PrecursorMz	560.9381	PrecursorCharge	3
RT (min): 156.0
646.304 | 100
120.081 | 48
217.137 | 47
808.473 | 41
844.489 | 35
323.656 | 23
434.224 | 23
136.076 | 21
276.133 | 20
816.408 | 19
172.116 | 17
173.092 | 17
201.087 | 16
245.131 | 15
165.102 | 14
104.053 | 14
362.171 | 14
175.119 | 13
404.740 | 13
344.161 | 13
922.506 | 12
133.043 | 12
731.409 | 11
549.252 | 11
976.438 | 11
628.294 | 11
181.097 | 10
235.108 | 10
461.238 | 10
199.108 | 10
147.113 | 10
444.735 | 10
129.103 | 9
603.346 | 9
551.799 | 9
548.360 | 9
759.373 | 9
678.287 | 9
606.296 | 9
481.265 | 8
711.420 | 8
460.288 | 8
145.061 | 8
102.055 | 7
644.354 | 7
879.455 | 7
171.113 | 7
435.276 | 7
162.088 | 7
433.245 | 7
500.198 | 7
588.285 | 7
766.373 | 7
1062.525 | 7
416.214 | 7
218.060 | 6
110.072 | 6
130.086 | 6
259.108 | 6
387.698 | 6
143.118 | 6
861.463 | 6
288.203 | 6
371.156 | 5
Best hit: MLPTYVC(+57.02)GLPDGTEK, probability 0.99
Modified residues: carbamidomethylation on C7 | Theoretical neutral mass: 1679.7899 Da | Mass error: +1.5 ppm | Explained intensity: 48% | Protein: Hexokinase HKDC1 (HKDC1, Q2TB90) | Location: 511-525 | Residues the ladder does not order: M1-L2, P3-Y5, G8-L9, G12-E14
Peak labels:
- y1 +K, 147.11
- y4 +GTE, 434.22
- y5 +D, 549.25
- y6 +P, 646.30
- y6++, 323.66
- y8 +GL, 816.41
- y9 +C(+57.02), 976.44
- b2 +ML, 245.13
- b5 +PTY, 606.30
- y1-H2O, 129.10
- y1-NH3, 130.09
- y4-H2O, 416.21
- y6-H2O, 628.29
- y14-H2O++, 766.37
- b5-H2O, 588.29
- a2, 217.14
- int(PTY-H2O), 344.16
- int(PTY), 362.17
- int(PDGT), 371.16
- int(PTYV), 461.24
- int(PDGTE), 500.20
- int(PTYVC(+57.02)G), 678.29
- immonium E, 102.06
- immonium M, 104.05
- immonium C(cam), 133.04
- immonium Y, 136.08

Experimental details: The sample was prepared from Homo sapiens. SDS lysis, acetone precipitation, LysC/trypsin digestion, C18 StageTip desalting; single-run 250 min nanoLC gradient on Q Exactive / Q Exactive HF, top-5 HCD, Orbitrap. Experimental condition: material: cell line; strain: OVISE. Proteins were cut into peptides with trypsin. Acquired with HCD fragmentation.